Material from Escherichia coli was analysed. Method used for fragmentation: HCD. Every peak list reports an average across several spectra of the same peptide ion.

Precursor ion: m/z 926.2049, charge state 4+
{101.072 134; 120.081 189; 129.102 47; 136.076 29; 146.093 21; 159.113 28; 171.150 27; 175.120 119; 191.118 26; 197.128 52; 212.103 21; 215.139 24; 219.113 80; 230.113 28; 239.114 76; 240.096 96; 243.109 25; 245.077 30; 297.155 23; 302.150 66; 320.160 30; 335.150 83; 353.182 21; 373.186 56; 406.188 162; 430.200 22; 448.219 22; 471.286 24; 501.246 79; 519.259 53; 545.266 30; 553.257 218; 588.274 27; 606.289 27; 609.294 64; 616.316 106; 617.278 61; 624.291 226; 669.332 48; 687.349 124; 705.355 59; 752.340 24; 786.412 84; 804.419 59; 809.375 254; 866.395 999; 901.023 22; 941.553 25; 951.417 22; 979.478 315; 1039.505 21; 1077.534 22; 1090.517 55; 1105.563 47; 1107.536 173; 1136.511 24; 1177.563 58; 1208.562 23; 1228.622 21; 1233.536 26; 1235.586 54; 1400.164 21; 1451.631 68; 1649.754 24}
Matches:
#1 FATAGASVVVSDINADAANHVVDEIQQLGGQAFAC[Carbamidomethyl]R - 0.99
Chemical formula: C158H249N47O54S
Theoretical neutral mass: 3700.7904 Da
Bond coverage: 21 of 35
Residues whose order the peaks leave open: F1-A2, A4-G5, S11-D12, I13-E24
Assignments:
175.120: y1 +R
335.150: y2 +C[Carbamidomethyl]
406.188: y3 +A
553.257: y4 +F
624.291: y5 +A
752.340: y6 +Q
809.375: y7 +G
866.395: y8 +G
979.478: y9 +L
1107.536: y10 +Q
1235.586: y11 +Q
1400.164: y26^2
219.113: b2 +FA
320.160: b3 +T
448.219: b5 +AG
519.259: b6 +A
606.289: b7 +S
705.355: b8 +V
804.419: b9 +V
1105.563: b12 +VSD
1177.563: b24^2
1090.517: y10-NH3
302.150: b3-H2O
373.186: b4-H2O
430.200: b5-H2O
501.246: b6-H2O
588.274: b7-H2O
687.349: b8-H2O
786.412: b9-H2O
191.118: a2
212.103: internal TAG-H2O
230.113: internal TAG
243.109: internal GGQ
245.077: internal DE
101.072: immonium Q
120.081: immonium F